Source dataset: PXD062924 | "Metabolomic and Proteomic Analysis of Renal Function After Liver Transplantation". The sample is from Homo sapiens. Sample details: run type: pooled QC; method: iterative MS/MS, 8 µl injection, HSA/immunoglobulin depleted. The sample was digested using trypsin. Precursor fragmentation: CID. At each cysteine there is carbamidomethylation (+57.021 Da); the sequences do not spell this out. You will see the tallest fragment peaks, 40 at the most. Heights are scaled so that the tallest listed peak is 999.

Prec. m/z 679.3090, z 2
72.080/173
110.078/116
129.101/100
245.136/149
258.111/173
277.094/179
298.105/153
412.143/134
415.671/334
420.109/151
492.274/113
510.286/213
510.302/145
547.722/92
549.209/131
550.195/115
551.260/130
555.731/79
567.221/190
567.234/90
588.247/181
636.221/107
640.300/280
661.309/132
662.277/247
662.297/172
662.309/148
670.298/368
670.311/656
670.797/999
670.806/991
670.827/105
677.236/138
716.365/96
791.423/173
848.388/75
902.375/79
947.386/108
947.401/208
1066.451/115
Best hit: QEGDHGSHVYTK
Estimated confidence: about even, 60%
Observed mass: 1356.603 Da
Peak labels: Imm-V (72.080); y1-H2O (129.101); b2 (258.111); b3-NH3 (298.105); b4-H2O (412.143); y4-H2O (492.274); y4 (510.286); b5-H2O (549.209); b5-NH3 (550.195); b10++ (555.731); b5 (567.221); precursor-H2O++ (670.311); precursor-NH3++ (670.797); y6-H2O (716.365); b9 (947.401)